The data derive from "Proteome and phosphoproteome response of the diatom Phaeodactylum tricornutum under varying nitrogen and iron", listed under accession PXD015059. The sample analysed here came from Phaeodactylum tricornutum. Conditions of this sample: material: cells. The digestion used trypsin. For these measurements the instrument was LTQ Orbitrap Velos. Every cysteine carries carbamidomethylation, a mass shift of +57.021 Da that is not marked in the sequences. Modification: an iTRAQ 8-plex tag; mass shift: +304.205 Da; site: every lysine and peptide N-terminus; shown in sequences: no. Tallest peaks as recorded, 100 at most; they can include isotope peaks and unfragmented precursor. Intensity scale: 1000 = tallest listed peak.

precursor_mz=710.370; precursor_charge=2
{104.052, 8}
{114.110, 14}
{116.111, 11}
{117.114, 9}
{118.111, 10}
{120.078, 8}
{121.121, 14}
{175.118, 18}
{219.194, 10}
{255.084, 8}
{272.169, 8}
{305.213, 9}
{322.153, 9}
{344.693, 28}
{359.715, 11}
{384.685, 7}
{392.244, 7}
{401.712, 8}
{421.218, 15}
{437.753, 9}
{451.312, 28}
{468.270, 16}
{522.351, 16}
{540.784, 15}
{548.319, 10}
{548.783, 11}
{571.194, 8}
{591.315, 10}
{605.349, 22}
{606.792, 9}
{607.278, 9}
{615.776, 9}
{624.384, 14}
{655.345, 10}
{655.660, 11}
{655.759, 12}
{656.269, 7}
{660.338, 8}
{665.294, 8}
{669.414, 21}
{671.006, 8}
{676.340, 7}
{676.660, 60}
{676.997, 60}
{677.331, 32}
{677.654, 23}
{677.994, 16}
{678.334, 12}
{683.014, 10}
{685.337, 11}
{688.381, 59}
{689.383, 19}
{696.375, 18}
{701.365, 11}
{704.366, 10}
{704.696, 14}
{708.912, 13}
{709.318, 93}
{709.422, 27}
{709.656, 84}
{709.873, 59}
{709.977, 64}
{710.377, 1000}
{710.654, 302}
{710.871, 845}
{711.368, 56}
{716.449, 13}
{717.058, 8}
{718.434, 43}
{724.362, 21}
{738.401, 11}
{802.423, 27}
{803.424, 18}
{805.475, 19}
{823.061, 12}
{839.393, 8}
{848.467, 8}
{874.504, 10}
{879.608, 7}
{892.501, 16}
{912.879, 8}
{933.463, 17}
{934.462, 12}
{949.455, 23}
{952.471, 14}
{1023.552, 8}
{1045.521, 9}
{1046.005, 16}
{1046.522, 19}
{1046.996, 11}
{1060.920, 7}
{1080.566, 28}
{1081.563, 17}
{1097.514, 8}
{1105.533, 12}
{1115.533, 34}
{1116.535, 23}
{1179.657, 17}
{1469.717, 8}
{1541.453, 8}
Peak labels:
y1+: 175.12
y6+: 724.36
y7+: 839.39
y8+: 952.47
b1+: 468.27
b3+: 696.38
b6+: 1045.52
parent-H2O++: 701.37
parent++: 710.38
cleaved tag: 305.21
reporter ion: 114.11
reporter ion: 116.11
reporter ion: 117.11
reporter ion: 118.11
reporter ion: 121.12
Putative peptide: YLDYGEISR
Confidence: 0.90
Mods: only the fixed ones
Calculated mass: 1418.7348 Da
Matched intensity: 30%
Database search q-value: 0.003
Measured neutral mass: 1418.725 Da
Stretches of unproven order: Y4-E6, I7-S8